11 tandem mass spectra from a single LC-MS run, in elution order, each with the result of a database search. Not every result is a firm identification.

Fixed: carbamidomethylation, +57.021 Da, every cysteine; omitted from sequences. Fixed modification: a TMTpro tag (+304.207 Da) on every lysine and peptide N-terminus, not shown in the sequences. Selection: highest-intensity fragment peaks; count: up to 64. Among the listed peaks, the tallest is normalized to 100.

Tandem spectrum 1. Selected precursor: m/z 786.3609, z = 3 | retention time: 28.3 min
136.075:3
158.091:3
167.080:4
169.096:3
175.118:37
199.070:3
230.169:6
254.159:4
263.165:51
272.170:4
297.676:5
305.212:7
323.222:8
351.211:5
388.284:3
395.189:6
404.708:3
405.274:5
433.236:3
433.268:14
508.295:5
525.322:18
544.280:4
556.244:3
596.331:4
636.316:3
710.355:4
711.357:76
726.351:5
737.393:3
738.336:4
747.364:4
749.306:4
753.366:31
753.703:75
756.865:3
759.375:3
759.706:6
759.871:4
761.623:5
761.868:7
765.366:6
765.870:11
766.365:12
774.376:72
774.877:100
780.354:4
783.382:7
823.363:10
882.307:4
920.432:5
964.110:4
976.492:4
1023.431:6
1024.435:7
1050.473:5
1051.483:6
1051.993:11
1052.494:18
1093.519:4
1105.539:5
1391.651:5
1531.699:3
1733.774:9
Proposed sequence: QYDPPAESQQSES(ph)PPRR via the M+1 peak, probability 90%
Theoretical neutral mass: 2355.0817 Da; Source protein: Kinesin light chain 3 (KLC3, Q6P597); Taxon: Homo sapiens; Observed mass: 2356.061 Da (M+1 peak)
Fragment ions:
136.075:3 "immonium Y"
158.091:3 "y1-NH3"
167.080:4 "?"
169.096:3 "internal PA"
175.118:37 "y1"
199.070:3 "?"
230.169:6 "?"
254.159:4 "internal PR"
263.165:51 "y4^2"
272.170:4 "?"
297.676:5 "y5-H3PO4^2"
305.212:7 "tag ion"
323.222:8 "?"
351.211:5 "internal PPR"
388.284:3 "?"
395.189:6 "internal PPAE"
404.708:3 "?"
405.274:5 "a1"
433.236:3 "?"
433.268:14 "b1"
508.295:5 "y4-NH3"
525.322:18 "y4"
544.280:4 "?"
556.244:3 "?"
596.331:4 "b2"
636.316:3 "?"
710.355:4 "?"
711.357:76 "b3"
726.351:5 "?"
737.393:3 "?"
738.336:4 "?"
747.364:4 "?"
749.306:4 "?"
753.366:31 "precursor-H3PO4^3"
753.703:75 "precursor-H3PO4^3 isotope"
756.865:3 "?"
759.375:3 "?"
759.706:6 "?"
759.871:4 "?"
761.623:5 "?"
761.868:7 "?"
765.366:6 "?"
765.870:11 "?"
766.365:12 "?"
774.376:72 "y14-H3PO4^2"
774.877:100 "y14-H3PO4^2 isotope"
780.354:4 "precursor-NH3^3"
783.382:7 "?"
823.363:10 "y14^2"
882.307:4 "?"
920.432:5 "?"
964.110:4 "?"
976.492:4 "b6"
1023.431:6 "?"
1024.435:7 "?"
1050.473:5 "?"
1051.483:6 "?"
1051.993:11 "?"
1052.494:18 "?"
1093.519:4 "?"
1105.539:5 "b7"
1391.651:5 "?"
1531.699:3 "?"
1733.774:9 "b13-H3PO4"

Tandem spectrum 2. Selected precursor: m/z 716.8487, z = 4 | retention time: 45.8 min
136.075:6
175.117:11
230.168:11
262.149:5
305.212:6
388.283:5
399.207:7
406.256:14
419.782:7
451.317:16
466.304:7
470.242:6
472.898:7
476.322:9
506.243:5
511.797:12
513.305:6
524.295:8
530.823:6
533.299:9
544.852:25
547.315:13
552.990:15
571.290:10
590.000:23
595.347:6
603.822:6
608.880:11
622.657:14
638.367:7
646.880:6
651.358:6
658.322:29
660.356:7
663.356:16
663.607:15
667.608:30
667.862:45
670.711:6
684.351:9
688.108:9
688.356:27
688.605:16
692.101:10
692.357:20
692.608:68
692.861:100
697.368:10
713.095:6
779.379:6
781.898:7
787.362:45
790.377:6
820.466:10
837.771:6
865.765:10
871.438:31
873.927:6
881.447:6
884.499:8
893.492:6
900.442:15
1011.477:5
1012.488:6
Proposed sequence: TKLHQLS(ph)GS(ph)DQLESTAHSR via the M+1 peak, probability 65% or TKLHQIS(ph)GS(ph)DQLESTAHSR via the M+1 peak, probability 30%
Observed mass: 2863.366 Da (M+1 peak)
Fragment ions (top candidate):
136.075:6 "?"
175.117:11 "y1"
230.168:11 "?"
262.149:5 "y2"
305.212:6 "tag ion"
388.283:5 "?"
399.207:7 "y3"
406.256:14 "b1"
419.782:7 "b2^2"
451.317:16 "?"
466.304:7 "?"
470.242:6 "y4"
472.898:7 "?"
476.322:9 "b3^2"
506.243:5 "y9-NH3^2"
511.797:12 "?"
513.305:6 "?"
524.295:8 "?"
530.823:6 "?"
533.299:9 "?"
544.852:25 "b4^2"
547.315:13 "?"
552.990:15 "?"
571.290:10 "y5"
590.000:23 "?"
595.347:6 "?"
603.822:6 "?"
608.880:11 "b5^2"
622.657:14 "?"
638.367:7 "?"
646.880:6 "?"
651.358:6 "?"
658.322:29 "y6"
660.356:7 "?"
663.356:16 "?"
663.607:15 "?"
667.608:30 "?"
667.862:45 "?"
670.711:6 "?"
684.351:9 "?"
688.108:9 "?"
688.356:27 "?"
688.605:16 "?"
692.101:10 "precursor-H3PO4^4"
692.357:20 "precursor-H3PO4^4 isotope"
692.608:68 "?"
692.861:100 "?"
697.368:10 "?"
713.095:6 "?"
779.379:6 "?"
781.898:7 "?"
787.362:45 "y7"
790.377:6 "?"
820.466:10 "?"
837.771:6 "?"
865.765:10 "?"
871.438:31 "?"
873.927:6 "?"
881.447:6 "?"
884.499:8 "?"
893.492:6 "?"
900.442:15 "y8"
1011.477:5 "y9-NH3"
1012.488:6 "y9-NH3 isotope"

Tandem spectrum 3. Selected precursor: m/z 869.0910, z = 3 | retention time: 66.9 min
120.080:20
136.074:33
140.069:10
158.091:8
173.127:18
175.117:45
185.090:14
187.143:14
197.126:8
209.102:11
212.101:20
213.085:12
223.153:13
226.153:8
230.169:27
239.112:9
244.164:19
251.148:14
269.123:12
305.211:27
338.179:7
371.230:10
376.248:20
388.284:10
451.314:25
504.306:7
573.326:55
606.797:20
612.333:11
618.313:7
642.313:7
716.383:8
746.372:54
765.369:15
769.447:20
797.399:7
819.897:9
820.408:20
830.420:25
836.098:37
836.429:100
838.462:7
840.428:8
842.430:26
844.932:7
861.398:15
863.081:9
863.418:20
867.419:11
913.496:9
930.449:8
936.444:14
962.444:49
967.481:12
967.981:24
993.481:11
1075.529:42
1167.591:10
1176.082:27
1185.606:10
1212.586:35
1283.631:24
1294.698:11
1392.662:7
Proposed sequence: AQS(ph)PVSGPNVAHLTDGATLNDR via the M+1 peak, probability 99%
Theoretical neutral mass: 2603.2665 Da; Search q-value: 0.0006; Source protein: Intermembrane lipid transfer protein VPS13D (VPS13D, Q5THJ4); Taxon: Homo sapiens; Observed mass: 2604.251 Da (M+1 peak)
Fragment ions:
120.080:20 "?"
136.074:33 "?"
140.069:10 "?"
158.091:8 "y1-NH3"
173.127:18 "?"
175.117:45 "y1"
185.090:14 "?"
187.143:14 "?"
197.126:8 "internal PV"
209.102:11 "internal AH"
212.101:20 "internal PN"
213.085:12 "?"
223.153:13 "internal HL-CO"
226.153:8 "?"
230.169:27 "?"
239.112:9 "?"
244.164:19 "?"
251.148:14 "internal HL"
269.123:12 "internal GPN"
305.211:27 "tag ion"
338.179:7 "?"
371.230:10 "?"
376.248:20 "b1"
388.284:10 "?"
451.314:25 "?"
504.306:7 "b2"
573.326:55 "b3-H3PO4"
606.797:20 "y11^2"
612.333:11 "?"
618.313:7 "y5"
642.313:7 "y12^2"
716.383:8 "b12-H3PO4^2"
746.372:54 "y7"
765.369:15 "b12^2"
769.447:20 "b5-H3PO4"
797.399:7 "y15^2"
819.897:9 "?"
820.408:20 "?"
830.420:25 "?"
836.098:37 "precursor-H3PO4^3"
836.429:100 "precursor-H3PO4^3 isotope"
838.462:7 "?"
840.428:8 "?"
842.430:26 "?"
844.932:7 "?"
861.398:15 "y8"
863.081:9 "precursor-NH3^3"
863.418:20 "precursor-NH3^3 isotope"
867.419:11 "b5"
913.496:9 "b7-H3PO4"
930.449:8 "?"
936.444:14 "b6-H2O"
962.444:49 "y9"
967.481:12 "y19^2"
967.981:24 "y19^2 isotope"
993.481:11 "?"
1075.529:42 "y10"
1167.591:10 "?"
1176.082:27 "?"
1185.606:10 "?"
1212.586:35 "y11"
1283.631:24 "y12"
1294.698:11 "b11-H3PO4"
1392.662:7 "b11"

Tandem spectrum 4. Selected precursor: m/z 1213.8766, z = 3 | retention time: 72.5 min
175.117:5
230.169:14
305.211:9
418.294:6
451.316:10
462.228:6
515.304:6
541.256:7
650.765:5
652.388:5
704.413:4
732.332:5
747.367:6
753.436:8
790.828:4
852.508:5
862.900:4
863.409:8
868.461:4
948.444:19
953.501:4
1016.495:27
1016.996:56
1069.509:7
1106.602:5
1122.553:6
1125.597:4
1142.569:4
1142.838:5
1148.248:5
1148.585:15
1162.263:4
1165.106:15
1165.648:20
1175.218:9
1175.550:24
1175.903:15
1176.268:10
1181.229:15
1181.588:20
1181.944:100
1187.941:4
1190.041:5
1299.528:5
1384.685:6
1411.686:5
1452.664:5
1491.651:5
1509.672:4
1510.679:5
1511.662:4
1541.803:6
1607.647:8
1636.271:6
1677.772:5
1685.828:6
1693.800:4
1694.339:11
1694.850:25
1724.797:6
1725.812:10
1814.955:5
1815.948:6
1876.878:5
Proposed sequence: ERECS(ph)PSS(ph)PLPPLPEDEEGSEVTNSK via the M+1 peak, probability 65% or ERECS(ph)PS(ph)SPLPPLPEDEEGSEVTNSK via the M+1 peak, probability 15% or ERECSPS(ph)S(ph)PLPPLPEDEEGSEVTNSK via the M+1 peak, probability 10%
Source protein: Protein lin-37 homolog (LIN37, Q96GY3); Taxon: Homo sapiens; Observed mass: 3638.608 Da (M+1 peak)
Fragment ions (top candidate):
175.117:5 "?"
230.169:14 "?"
305.211:9 "tag ion"
418.294:6 "?"
451.316:10 "y1"
462.228:6 "?"
515.304:6 "?"
541.256:7 "?"
650.765:5 "?"
652.388:5 "y3"
704.413:4 "?"
732.332:5 "?"
747.367:6 "?"
753.436:8 "y4"
790.828:4 "?"
852.508:5 "y5"
862.900:4 "y13^2"
863.409:8 "y13^2 isotope"
868.461:4 "?"
948.444:19 "b5-H3PO4"
953.501:4 "?"
1016.495:27 "y16^2"
1016.996:56 "y16^2 isotope"
1069.509:7 "?"
1106.602:5 "?"
1122.553:6 "?"
1125.597:4 "y8"
1142.569:4 "?"
1142.838:5 "?"
1148.248:5 "?"
1148.585:15 "?"
1162.263:4 "?"
1165.106:15 "?"
1165.648:20 "?"
1175.218:9 "?"
1175.550:24 "?"
1175.903:15 "?"
1176.268:10 "?"
1181.229:15 "?"
1181.588:20 "?"
1181.944:100 "?"
1187.941:4 "?"
1190.041:5 "?"
1299.528:5 "b8-H3PO4"
1384.685:6 "?"
1411.686:5 "?"
1452.664:5 "?"
1491.651:5 "?"
1509.672:4 "b10-H3PO4"
1510.679:5 "b10-H3PO4 isotope"
1511.662:4 "?"
1541.803:6 "?"
1607.647:8 "b10"
1636.271:6 "?"
1677.772:5 "?"
1685.828:6 "?"
1693.800:4 "?"
1694.339:11 "?"
1694.850:25 "?"
1724.797:6 "y13"
1725.812:10 "y13 isotope"
1814.955:5 "?"
1815.948:6 "?"
1876.878:5 "?"

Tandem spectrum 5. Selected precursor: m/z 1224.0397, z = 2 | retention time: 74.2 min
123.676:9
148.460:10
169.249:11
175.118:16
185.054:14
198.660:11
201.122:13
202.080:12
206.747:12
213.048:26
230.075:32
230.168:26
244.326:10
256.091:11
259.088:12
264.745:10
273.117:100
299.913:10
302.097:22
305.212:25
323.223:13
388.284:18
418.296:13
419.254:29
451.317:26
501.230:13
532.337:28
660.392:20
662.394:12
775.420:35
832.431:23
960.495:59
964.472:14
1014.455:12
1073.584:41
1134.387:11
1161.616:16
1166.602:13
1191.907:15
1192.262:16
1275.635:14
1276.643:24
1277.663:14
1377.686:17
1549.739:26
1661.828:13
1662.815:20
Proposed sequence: NLQDGQISDTGDLGEDIAS(ph)N via the M+1 peak, probability 98%
Theoretical neutral mass: 2445.0869 Da; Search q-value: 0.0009; Observed mass: 2446.065 Da (M+1 peak)
Fragment ions:
123.676:9 "?"
148.460:10 "?"
169.249:11 "?"
175.118:16 "?"
185.054:14 "?"
198.660:11 "?"
201.122:13 "?"
202.080:12 "y2-H3PO4"
206.747:12 "?"
213.048:26 "?"
230.075:32 "?"
230.168:26 "?"
244.326:10 "?"
256.091:11 "?"
259.088:12 "?"
264.745:10 "?"
273.117:100 "y3-H3PO4"
299.913:10 "?"
302.097:22 "internal GED"
305.212:25 "tag ion"
323.223:13 "?"
388.284:18 "?"
418.296:13 "?"
419.254:29 "b1"
451.317:26 "?"
501.230:13 "y5-H3PO4"
532.337:28 "b2"
660.392:20 "b3"
662.394:12 "?"
775.420:35 "b4"
832.431:23 "b5"
960.495:59 "b6"
964.472:14 "?"
1014.455:12 "?"
1073.584:41 "b7"
1134.387:11 "?"
1161.616:16 "?"
1166.602:13 "?"
1191.907:15 "?"
1192.262:16 "?"
1275.635:14 "b9"
1276.643:24 "b9 isotope"
1277.663:14 "?"
1377.686:17 "?"
1549.739:26 "?"
1661.828:13 "b13"
1662.815:20 "?"

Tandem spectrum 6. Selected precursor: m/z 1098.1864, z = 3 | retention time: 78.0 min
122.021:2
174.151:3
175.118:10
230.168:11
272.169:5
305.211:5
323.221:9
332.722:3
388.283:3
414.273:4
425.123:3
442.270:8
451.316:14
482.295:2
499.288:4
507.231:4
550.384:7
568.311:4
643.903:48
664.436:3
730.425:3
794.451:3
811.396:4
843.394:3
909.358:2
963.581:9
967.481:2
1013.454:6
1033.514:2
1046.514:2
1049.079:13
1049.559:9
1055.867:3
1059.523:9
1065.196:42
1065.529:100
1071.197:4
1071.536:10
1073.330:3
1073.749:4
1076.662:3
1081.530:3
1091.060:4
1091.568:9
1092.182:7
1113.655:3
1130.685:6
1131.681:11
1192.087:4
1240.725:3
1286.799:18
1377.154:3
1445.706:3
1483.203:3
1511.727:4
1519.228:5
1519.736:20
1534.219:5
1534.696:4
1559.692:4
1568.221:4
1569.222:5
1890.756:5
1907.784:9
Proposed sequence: HGS(ph)GADSDYENTQSGDPLLGLEGKR via the M+1 peak, probability 85%
Theoretical neutral mass: 3290.5702 Da; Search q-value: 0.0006; Observed mass: 3291.537 Da (M+1 peak)
Fragment ions:
122.021:2 "?"
174.151:3 "?"
175.118:10 "y1"
230.168:11 "?"
272.169:5 "?"
305.211:5 "tag ion"
323.221:9 "?"
332.722:3 "y3^2"
388.283:3 "?"
414.273:4 "a1"
425.123:3 "?"
442.270:8 "b1"
451.316:14 "?"
482.295:2 "y6^2"
499.288:4 "b2"
507.231:4 "b8-H3PO4^2"
550.384:7 "?"
568.311:4 "b3-H3PO4"
643.903:48 "y9^2"
664.436:3 "y3"
730.425:3 "?"
794.451:3 "?"
811.396:4 "b6-H3PO4"
843.394:3 "?"
909.358:2 "?"
963.581:9 "y6"
967.481:2 "?"
1013.454:6 "b8-H3PO4"
1033.514:2 "?"
1046.514:2 "?"
1049.079:13 "?"
1049.559:9 "?"
1055.867:3 "?"
1059.523:9 "?"
1065.196:42 "precursor-H3PO4^3"
1065.529:100 "precursor-H3PO4^3 isotope"
1071.197:4 "?"
1071.536:10 "?"
1073.330:3 "?"
1073.749:4 "?"
1076.662:3 "y7"
1081.530:3 "?"
1091.060:4 "y17^2"
1091.568:9 "y17^2 isotope"
1092.182:7 "precursor-NH3^3"
1113.655:3 "?"
1130.685:6 "?"
1131.681:11 "?"
1192.087:4 "y19^2"
1240.725:3 "?"
1286.799:18 "y9"
1377.154:3 "?"
1445.706:3 "?"
1483.203:3 "?"
1511.727:4 "?"
1519.228:5 "?"
1519.736:20 "?"
1534.219:5 "?"
1534.696:4 "?"
1559.692:4 "?"
1568.221:4 "?"
1569.222:5 "?"
1890.756:5 "?"
1907.784:9 "b16-H3PO4"

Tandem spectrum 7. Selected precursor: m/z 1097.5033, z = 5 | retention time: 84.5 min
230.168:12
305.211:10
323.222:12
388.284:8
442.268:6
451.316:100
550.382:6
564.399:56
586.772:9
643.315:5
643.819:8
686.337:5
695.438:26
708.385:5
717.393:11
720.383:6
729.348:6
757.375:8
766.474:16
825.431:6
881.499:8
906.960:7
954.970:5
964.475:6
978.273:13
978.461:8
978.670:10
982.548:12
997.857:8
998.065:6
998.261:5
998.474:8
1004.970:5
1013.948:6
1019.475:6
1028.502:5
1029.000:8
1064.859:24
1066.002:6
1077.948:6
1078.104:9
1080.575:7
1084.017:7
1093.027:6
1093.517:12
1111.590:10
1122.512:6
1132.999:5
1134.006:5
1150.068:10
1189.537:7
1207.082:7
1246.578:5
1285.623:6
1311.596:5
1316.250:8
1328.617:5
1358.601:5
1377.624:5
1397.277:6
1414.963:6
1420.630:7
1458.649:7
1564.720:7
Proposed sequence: GSAPHSESDLPEQEEEILGSDDDEQEDPNDYCKGGY(ph)HLVK via the M+2 peak, probability 25% or GSAPHSESDLPEQEEEILGSDDDEQEDPNDY(ph)CKGGYHLVK via the M+2 peak, probability 20% or GSAPHSESDLPEQEEEILGS(ph)DDDEQEDPNDYCKGGYHLVK via the M+2 peak, probability 10%
Observed mass: 5482.480 Da (M+2 peak)
Fragment ions (top candidate):
230.168:12 "?"
305.211:10 "tag ion"
323.222:12 "?"
388.284:8 "?"
442.268:6 "?"
451.316:100 "y1"
550.382:6 "y2"
564.399:56 "?"
586.772:9 "b9^2"
643.315:5 "b10^2"
643.819:8 "b10^2 isotope"
686.337:5 "?"
695.438:26 "?"
708.385:5 "?"
717.393:11 "?"
720.383:6 "?"
729.348:6 "?"
757.375:8 "?"
766.474:16 "?"
825.431:6 "?"
881.499:8 "?"
906.960:7 "?"
954.970:5 "?"
964.475:6 "?"
978.273:13 "?"
978.461:8 "?"
978.670:10 "?"
982.548:12 "?"
997.857:8 "?"
998.065:6 "?"
998.261:5 "?"
998.474:8 "?"
1004.970:5 "?"
1013.948:6 "b16^2"
1019.475:6 "?"
1028.502:5 "?"
1029.000:8 "?"
1064.859:24 "?"
1066.002:6 "?"
1077.948:6 "?"
1078.104:9 "?"
1080.575:7 "?"
1084.017:7 "?"
1093.027:6 "?"
1093.517:12 "?"
1111.590:10 "?"
1122.512:6 "?"
1132.999:5 "?"
1134.006:5 "?"
1150.068:10 "?"
1189.537:7 "?"
1207.082:7 "?"
1246.578:5 "?"
1285.623:6 "b10"
1311.596:5 "?"
1316.250:8 "?"
1328.617:5 "?"
1358.601:5 "?"
1377.624:5 "?"
1397.277:6 "?"
1414.963:6 "?"
1420.630:7 "?"
1458.649:7 "?"
1564.720:7 "?"

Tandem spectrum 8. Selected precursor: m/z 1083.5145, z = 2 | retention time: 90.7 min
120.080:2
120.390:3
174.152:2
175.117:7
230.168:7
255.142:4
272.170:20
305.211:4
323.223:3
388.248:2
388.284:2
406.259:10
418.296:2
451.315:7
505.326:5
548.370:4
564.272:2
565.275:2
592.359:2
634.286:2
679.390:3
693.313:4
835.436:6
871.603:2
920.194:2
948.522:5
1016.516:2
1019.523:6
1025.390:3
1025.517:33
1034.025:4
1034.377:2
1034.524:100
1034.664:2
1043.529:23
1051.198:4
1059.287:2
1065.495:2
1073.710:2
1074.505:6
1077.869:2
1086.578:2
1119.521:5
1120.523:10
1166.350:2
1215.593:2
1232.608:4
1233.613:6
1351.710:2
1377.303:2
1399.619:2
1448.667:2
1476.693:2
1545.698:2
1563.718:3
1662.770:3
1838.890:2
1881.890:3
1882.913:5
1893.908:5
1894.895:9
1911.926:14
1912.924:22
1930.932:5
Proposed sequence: TVSSSS(ph)LPSLEEYEPR via the M+1 peak, probability 75% or TVSSS(ph)SLPSLEEYEPR via the M+1 peak, probability 25%
Observed mass: 2165.014 Da (M+1 peak)
Fragment ions (top candidate):
120.080:2 "?"
120.390:3 "?"
174.152:2 "?"
175.117:7 "y1"
230.168:7 "?"
255.142:4 "y2-NH3"
272.170:20 "y2"
305.211:4 "tag ion"
323.223:3 "?"
388.248:2 "?"
388.284:2 "?"
406.259:10 "b1"
418.296:2 "?"
451.315:7 "?"
505.326:5 "b2"
548.370:4 "?"
564.272:2 "y4"
565.275:2 "y4 isotope"
592.359:2 "b3"
634.286:2 "?"
679.390:3 "b4"
693.313:4 "y5"
835.436:6 "b6-H3PO4"
871.603:2 "?"
920.194:2 "?"
948.522:5 "b7-H3PO4"
1016.516:2 "?"
1019.523:6 "?"
1025.390:3 "?"
1025.517:33 "?"
1034.025:4 "precursor-H3PO4^2"
1034.377:2 "?"
1034.524:100 "precursor-H3PO4^2 isotope"
1034.664:2 "?"
1043.529:23 "?"
1051.198:4 "?"
1059.287:2 "?"
1065.495:2 "?"
1073.710:2 "?"
1074.505:6 "precursor-NH3^2"
1077.869:2 "?"
1086.578:2 "?"
1119.521:5 "y9"
1120.523:10 "y9 isotope"
1166.350:2 "?"
1215.593:2 "y10-NH3"
1232.608:4 "y10"
1233.613:6 "y10 isotope"
1351.710:2 "?"
1377.303:2 "?"
1399.619:2 "y11"
1448.667:2 "?"
1476.693:2 "?"
1545.698:2 "?"
1563.718:3 "?"
1662.770:3 "?"
1838.890:2 "?"
1881.890:3 "?"
1882.913:5 "?"
1893.908:5 "?"
1894.895:9 "?"
1911.926:14 "?"
1912.924:22 "?"
1930.932:5 "?"

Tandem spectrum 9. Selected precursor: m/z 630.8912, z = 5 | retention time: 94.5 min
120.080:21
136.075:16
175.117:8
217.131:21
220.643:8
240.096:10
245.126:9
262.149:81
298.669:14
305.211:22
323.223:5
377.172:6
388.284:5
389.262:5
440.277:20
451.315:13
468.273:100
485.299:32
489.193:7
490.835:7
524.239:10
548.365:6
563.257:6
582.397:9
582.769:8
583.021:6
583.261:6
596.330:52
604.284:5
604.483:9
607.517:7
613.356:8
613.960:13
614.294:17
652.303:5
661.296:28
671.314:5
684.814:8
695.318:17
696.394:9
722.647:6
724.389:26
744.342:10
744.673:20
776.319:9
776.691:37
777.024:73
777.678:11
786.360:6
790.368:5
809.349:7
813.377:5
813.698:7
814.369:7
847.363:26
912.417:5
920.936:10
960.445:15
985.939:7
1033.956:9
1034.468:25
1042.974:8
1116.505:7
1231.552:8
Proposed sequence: YQQPFEDFRIS(ph)QEHLADHFDSR via the M+1 peak, probability 90% or YQQPFEDFRIS(ph)Q(deam)EHLADHFDSR, probability 5%
Theoretical neutral mass: 3148.4365 Da; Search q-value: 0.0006; Source protein: 1-phosphatidylinositol 4,5-bisphosphate phosphodiesterase gamma-1 (PLCG1, P19174); Taxon: Homo sapiens; Observed mass: 3149.420 Da (M+1 peak)
Fragment ions (top candidate):
120.080:21 "immonium F"
136.075:16 "immonium Y"
175.117:8 "y1"
217.131:21 "?"
220.643:8 "?"
240.096:10 "?"
245.126:9 "y2-NH3"
262.149:81 "y2"
298.669:14 "?"
305.211:22 "tag ion"
323.223:5 "?"
377.172:6 "y3"
388.284:5 "?"
389.262:5 "?"
440.277:20 "a1"
451.315:13 "?"
468.273:100 "b1"
485.299:32 "?"
489.193:7 "internal PFED"
490.835:7 "?"
524.239:10 "y4"
548.365:6 "?"
563.257:6 "?"
582.397:9 "?"
582.769:8 "?"
583.021:6 "?"
583.261:6 "?"
596.330:52 "b2"
604.284:5 "?"
604.483:9 "?"
607.517:7 "?"
613.356:8 "?"
613.960:13 "?"
614.294:17 "?"
652.303:5 "?"
661.296:28 "y5"
671.314:5 "?"
684.814:8 "?"
695.318:17 "?"
696.394:9 "a3"
722.647:6 "?"
724.389:26 "b3"
744.342:10 "?"
744.673:20 "?"
776.319:9 "y6"
776.691:37 "?"
777.024:73 "?"
777.678:11 "?"
786.360:6 "?"
790.368:5 "?"
809.349:7 "y19^3"
813.377:5 "?"
813.698:7 "?"
814.369:7 "?"
847.363:26 "y7"
912.417:5 "?"
920.936:10 "?"
960.445:15 "y8"
985.939:7 "?"
1033.956:9 "?"
1034.468:25 "?"
1042.974:8 "?"
1116.505:7 "?"
1231.552:8 "?"

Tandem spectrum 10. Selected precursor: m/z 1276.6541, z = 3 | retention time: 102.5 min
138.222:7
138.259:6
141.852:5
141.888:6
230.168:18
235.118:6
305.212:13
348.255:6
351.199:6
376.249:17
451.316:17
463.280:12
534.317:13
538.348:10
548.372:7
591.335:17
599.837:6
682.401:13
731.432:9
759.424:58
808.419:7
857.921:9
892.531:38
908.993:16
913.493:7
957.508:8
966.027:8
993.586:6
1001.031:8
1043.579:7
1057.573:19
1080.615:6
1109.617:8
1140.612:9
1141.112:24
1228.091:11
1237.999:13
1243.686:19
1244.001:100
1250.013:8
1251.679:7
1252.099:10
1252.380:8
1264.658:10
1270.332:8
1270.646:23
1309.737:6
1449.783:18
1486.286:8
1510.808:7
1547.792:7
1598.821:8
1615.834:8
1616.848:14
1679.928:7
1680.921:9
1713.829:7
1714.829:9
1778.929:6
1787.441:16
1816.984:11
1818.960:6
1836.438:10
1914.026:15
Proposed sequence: ASAGPAPGPVVTAEGLHPSLPS(ph)PTGNSTPLGSSK via the M+1 peak, probability 99%
Theoretical neutral mass: 3825.9799 Da; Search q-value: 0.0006; Source protein: TBC1 domain family member 10B (TBC1D10B, Q4KMP7); Taxon: Homo sapiens; Observed mass: 3826.940 Da (M+1 peak)
Fragment ions:
138.222:7 "?"
138.259:6 "?"
141.852:5 "?"
141.888:6 "?"
230.168:18 "?"
235.118:6 "internal HP"
305.212:13 "tag ion"
348.255:6 "a1"
351.199:6 "internal PGPV"
376.249:17 "b1"
451.316:17 "y1"
463.280:12 "b2"
534.317:13 "b3"
538.348:10 "y2"
548.372:7 "?"
591.335:17 "b4"
599.837:6 "?"
682.401:13 "y4"
731.432:9 "a6"
759.424:58 "b6"
808.419:7 "y14-H3PO4^2"
857.921:9 "?"
892.531:38 "y6"
908.993:16 "b17^2"
913.493:7 "b8"
957.508:8 "b18^2"
966.027:8 "?"
993.586:6 "y7"
1001.031:8 "b19^2"
1043.579:7 "?"
1057.573:19 "b20^2"
1080.615:6 "y8"
1109.617:8 "b10"
1140.612:9 "b22-H3PO4^2"
1141.112:24 "b22-H3PO4^2 isotope"
1228.091:11 "?"
1237.999:13 "?"
1243.686:19 "?"
1244.001:100 "?"
1250.013:8 "?"
1251.679:7 "y10"
1252.099:10 "?"
1252.380:8 "?"
1264.658:10 "?"
1270.332:8 "precursor-H2O^3"
1270.646:23 "precursor-NH3^3"
1309.737:6 "b12"
1449.783:18 "y12"
1486.286:8 "?"
1510.808:7 "?"
1547.792:7 "?"
1598.821:8 "?"
1615.834:8 "y14-H3PO4"
1616.848:14 "y14-H3PO4 isotope"
1679.928:7 "b16"
1680.921:9 "b16 isotope"
1713.829:7 "y14"
1714.829:9 "y14 isotope"
1778.929:6 "?"
1787.441:16 "?"
1816.984:11 "b17"
1818.960:6 "?"
1836.438:10 "?"
1914.026:15 "b18"

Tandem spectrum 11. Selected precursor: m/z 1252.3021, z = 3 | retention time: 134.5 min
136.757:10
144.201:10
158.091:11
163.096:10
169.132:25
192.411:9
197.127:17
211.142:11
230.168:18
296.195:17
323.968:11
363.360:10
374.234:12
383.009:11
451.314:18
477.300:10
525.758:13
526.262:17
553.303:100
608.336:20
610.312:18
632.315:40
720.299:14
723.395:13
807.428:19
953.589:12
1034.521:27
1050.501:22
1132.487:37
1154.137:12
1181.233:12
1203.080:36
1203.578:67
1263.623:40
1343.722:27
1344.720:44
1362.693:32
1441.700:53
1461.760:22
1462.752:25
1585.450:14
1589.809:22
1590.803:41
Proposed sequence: ATMAQNENVVVQPVVAENIPVIPLSDS(ph)PPPSR via the M+2 peak, probability 80% or ATMAQNENVVVQ(deam)PVVAENIPVIPLSDS(ph)PPPSR via the M+1 peak, probability 10%
Source protein: NK-tumor recognition protein (NKTR, P30414); Taxon: Homo sapiens; Observed mass: 3753.884 Da (M+2 peak)
Fragment ions (top candidate):
136.757:10 "?"
144.201:10 "?"
158.091:11 "y1-NH3"
163.096:10 "?"
169.132:25 "internal PV-CO"
192.411:9 "?"
197.127:17 "internal PV"
211.142:11 "internal IP"
230.168:18 "?"
296.195:17 "internal PVV"
323.968:11 "?"
363.360:10 "?"
374.234:12 "?"
383.009:11 "?"
451.314:18 "?"
477.300:10 "b2"
525.758:13 "?"
526.262:17 "?"
553.303:100 "y5"
608.336:20 "b3"
610.312:18 "internal PVVAEN"
632.315:40 "?"
720.299:14 "y6"
723.395:13 "?"
807.428:19 "b5"
953.589:12 "?"
1034.521:27 "y10-H3PO4"
1050.501:22 "b7"
1132.487:37 "y10"
1154.137:12 "?"
1181.233:12 "?"
1203.080:36 "?"
1203.578:67 "?"
1263.623:40 "b9"
1343.722:27 "y13-H3PO4"
1344.720:44 "y13-H3PO4 isotope"
1362.693:32 "b10"
1441.700:53 "y13"
1461.760:22 "b11"
1462.752:25 "b11 isotope"
1585.450:14 "?"
1589.809:22 "b12"
1590.803:41 "b12 isotope"

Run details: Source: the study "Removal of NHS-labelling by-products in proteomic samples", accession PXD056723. The study's record names Homo sapiens and Bos taurus. The peptides come from proteins digested with trypsin. Acquisition details: instrument Orbitrap Ascend, fragmentation HCD.